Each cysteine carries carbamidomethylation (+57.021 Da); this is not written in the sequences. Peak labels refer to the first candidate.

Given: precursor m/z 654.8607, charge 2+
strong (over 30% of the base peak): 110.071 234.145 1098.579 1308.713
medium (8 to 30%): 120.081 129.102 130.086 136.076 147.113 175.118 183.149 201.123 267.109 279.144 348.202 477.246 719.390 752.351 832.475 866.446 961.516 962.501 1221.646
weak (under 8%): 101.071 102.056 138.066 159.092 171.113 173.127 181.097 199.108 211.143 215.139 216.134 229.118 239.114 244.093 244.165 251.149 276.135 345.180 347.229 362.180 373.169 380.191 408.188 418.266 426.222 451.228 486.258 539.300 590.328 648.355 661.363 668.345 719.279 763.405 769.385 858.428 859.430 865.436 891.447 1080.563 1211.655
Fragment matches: 102.056 immonium E, 110.071 immonium H, 129.102 y1-H2O+, 130.086 y1-NH3+, 147.113 y1+, 173.127 int. IS-CO, 183.149 a2+, 201.123 int. IS, 211.143 b2+, 216.134 y2-H2O+, 234.145 y2+, 239.114 int. HE-CO, 251.149 int. IH, 267.109 int. HE, 347.229 y3+, 348.202 b3+, 362.180 int. IHE-H2O, 373.169 int. ATEA, 380.191 int. IHE, 418.266 y4+, 451.228 int. HEIA, 477.246 b4+, 590.328 b5+, 648.355 y6+, 661.363 b6+, 719.390 y7+, 832.475 y8+, 891.447 b8+, 961.516 y9+, 962.501 b9+, 1080.563 y10-H2O+, 1098.579 y10+, 1211.655 y11+, 1308.713 precursor+
ID: PIHEIATEAISK [high] or PIHEITAEAISK [very low]
PTMs: none | Elemental formula: C58H97N15O19 | Calculated mass: 1307.7085 Da | Mass error: -1.3 ppm | Bonds covered: 10 of 11 | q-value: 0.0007 | Measured neutral mass: 1307.707 Da | Order taken from the database: T7-E8

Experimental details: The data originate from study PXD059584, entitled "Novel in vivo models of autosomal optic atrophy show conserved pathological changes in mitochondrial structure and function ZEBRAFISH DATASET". The sample was prepared from Danio rerio. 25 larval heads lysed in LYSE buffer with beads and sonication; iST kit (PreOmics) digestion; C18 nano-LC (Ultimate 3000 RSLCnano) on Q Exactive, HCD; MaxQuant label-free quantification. The sample: material: larval heads. The digesting enzyme was trypsin. What were the spectra measured on? Q Exactive. Note that fragments of known charge are reported as if singly charged.